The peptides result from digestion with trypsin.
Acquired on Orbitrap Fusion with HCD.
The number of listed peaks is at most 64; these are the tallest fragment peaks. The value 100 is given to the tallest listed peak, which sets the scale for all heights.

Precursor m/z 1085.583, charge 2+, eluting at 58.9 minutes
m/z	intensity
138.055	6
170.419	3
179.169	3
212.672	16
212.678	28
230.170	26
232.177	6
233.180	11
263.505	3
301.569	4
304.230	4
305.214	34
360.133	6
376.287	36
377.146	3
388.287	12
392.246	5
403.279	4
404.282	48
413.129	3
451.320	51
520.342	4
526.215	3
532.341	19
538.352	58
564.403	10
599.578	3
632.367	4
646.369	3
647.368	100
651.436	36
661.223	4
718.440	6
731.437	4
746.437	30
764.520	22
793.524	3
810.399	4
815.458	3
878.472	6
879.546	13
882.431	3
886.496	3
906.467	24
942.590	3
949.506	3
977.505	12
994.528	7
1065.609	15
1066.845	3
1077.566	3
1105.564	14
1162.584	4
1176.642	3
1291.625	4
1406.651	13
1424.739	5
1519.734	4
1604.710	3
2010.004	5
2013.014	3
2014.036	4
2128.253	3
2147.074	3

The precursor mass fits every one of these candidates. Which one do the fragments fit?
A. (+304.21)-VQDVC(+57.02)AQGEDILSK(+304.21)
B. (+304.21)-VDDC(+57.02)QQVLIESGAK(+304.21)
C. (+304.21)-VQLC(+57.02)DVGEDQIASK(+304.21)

The answer is A, (+304.21)-VQDVC(+57.02)AQGEDILSK(+304.21).

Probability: 99%
What each peak is: {"y1": 451.320, "y2": 538.352, "y3": 651.436, "y4": 764.520, "y5": 879.546, "y7": 1065.609, "y10": 1424.739, "b1": 404.282, "b2": 532.341, "b3": 647.368, "b4": 746.437, "b5": 906.467, "b6": 977.505, "b7": 1105.564, "b8": 1162.584, "b9": 1291.625, "b10": 1406.651, "b11": 1519.734, "y2-H2O": 520.342, "y8-NH3": 1176.642, "a1": 376.287, "a4": 718.440, "a5": 878.472, "a6": 949.506, "a7": 1077.566, "internal C(+57.02)AQ": 360.133, "cleaved tag": 305.214}